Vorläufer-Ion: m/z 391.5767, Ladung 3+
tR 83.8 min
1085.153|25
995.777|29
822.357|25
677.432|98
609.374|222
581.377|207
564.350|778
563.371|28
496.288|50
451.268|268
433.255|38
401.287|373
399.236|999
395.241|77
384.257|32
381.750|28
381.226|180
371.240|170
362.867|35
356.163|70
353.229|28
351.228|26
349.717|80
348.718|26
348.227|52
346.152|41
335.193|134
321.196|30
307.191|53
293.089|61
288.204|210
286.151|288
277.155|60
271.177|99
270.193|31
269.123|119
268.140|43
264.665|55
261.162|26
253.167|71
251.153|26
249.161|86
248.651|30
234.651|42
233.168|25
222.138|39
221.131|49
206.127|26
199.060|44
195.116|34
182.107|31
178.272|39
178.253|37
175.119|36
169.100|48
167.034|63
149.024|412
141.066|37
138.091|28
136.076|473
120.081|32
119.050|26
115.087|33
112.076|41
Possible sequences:
#1 ERLPLYLRL	99%
Modifications: none | Chemical formula: C55H93N15O13 | Theoretical neutral mass: 1171.7077 Da | Error: +0.5 ppm | Matched intensity: 65% | Bonds covered: 6 of 8 | From protein: Short transient receptor potential channel 4-associated protein (TRPC4AP, Q8TEL6) | Protein positions: 703-711 | Neutral mass: 1171.708 Da | Order not shown by the fragments: E1-R2, R8-L9
Matched peaks: 399.236 (b3), 564.350 (y4), 136.076 (Imm-Y), 401.287 (y3), 286.151 (b2), 609.374 (b5), 288.204 (y2), 581.377 (a5), 381.226 (b3-H2O), 371.240 (a3), 269.123 (b2-NH3), 271.177 (y2-NH3), 677.432 (y5), 249.161 (internal-LY-CO), 277.155 (internal-LY), 496.288 (b4), 268.140 (b2-H2O), 433.255 (internal-YLR), 384.257 (y3-NH3), 270.193 (y2-H2O), 248.651 (b4++)

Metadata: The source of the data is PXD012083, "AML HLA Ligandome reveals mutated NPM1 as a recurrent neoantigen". Organism: Homo sapiens. Sample details: clinical group: acute myeloid leukemia; extract: HLA-bound peptides (immunoprecipitation). Which protease was used? None; the peptides were measured undigested. The peptide ions were fragmented by HCD.